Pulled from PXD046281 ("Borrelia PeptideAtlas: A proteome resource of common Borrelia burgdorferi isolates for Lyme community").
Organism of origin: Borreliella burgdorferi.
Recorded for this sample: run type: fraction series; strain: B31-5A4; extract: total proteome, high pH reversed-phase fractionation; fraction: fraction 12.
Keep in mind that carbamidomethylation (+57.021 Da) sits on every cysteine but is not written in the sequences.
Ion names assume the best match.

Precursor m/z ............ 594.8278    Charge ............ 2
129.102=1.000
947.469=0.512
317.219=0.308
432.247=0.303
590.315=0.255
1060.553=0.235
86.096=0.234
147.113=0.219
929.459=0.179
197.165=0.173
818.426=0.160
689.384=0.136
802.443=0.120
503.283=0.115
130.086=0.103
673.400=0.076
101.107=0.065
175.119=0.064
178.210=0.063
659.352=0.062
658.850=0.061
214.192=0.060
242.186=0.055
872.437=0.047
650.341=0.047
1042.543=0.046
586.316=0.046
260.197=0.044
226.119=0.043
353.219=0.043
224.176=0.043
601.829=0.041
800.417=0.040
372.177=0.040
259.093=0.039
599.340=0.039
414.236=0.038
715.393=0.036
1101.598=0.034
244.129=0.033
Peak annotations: y1 +K 147.113 | y2 +I 260.197 | y3 +G 317.219 | y4 +N[+0.9840] 432.247 | y5 +A 503.283 | y6 +S 590.315 | y7 +V 689.384 | y8 +E 818.426 | y9 +E 947.469 | y10 +I 1060.553 | b2 +KI 242.186 | b5 +EEV 599.340 | b8 +SAN[+0.9840] 872.437 | b9 +G 929.459 | b10 +I 1042.543 | y1-18 129.102 | y1-17 130.086 | y4-18 414.236 | y8-18 800.417 | b2-18 224.176 | b3-18 353.219 | a1 101.107 | a2 214.192 | prec-17(2+) 586.316 | int(EE) 259.093 | int(IEE) 372.177 | imm L/I 86.096
Likeliest peptide: KIEEVSAN[+0.9840]GIK (0.99)
Molecular formula: C51H89N13O19
Theoretical neutral mass: 1187.6398 Da
Mass error: +1.1 ppm
Explained intensity: 84%
Observed mass: 1187.641 Da